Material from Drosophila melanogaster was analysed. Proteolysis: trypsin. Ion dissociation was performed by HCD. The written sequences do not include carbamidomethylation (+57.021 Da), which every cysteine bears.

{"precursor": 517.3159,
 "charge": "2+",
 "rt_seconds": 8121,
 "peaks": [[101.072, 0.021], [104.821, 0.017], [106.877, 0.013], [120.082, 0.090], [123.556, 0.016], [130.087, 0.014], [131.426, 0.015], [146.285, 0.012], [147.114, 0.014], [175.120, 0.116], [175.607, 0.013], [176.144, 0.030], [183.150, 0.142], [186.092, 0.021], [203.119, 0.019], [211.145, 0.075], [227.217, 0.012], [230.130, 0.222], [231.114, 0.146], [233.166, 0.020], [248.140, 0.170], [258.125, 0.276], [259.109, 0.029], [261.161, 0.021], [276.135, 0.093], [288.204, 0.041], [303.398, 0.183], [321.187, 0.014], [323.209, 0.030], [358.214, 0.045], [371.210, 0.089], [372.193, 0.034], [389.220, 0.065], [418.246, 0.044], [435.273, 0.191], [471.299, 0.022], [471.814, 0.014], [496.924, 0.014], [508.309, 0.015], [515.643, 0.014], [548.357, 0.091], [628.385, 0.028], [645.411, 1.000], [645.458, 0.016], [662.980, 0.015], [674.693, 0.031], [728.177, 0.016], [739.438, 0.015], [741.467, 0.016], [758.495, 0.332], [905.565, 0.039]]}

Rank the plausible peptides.
QFLPIFLR [very high, 99%]

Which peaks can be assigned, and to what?
a1 (101.072) | immonium F (120.082) | y1 (175.120) | int. LP-CO (183.150) | int. LP (211.145) | int. FL-CO (233.166) | a2 (248.140) | b2-H2O (258.125) | b2-NH3 (259.109) | int. FL (261.161) | b2 (276.135) | y2 (288.204) | y5++ (323.209) | int. FLP (358.214) | b3-H2O (371.210) | b3-NH3 (372.193) | b3 (389.220) | y3-NH3 (418.246) | y3 (435.273) | int. FLPI (471.299) | precursor-H2O++ (508.309) | y4 (548.357) | y5-NH3 (628.385) | y5 (645.411) | y6-NH3 (741.467) | y6 (758.495) | y7 (905.565)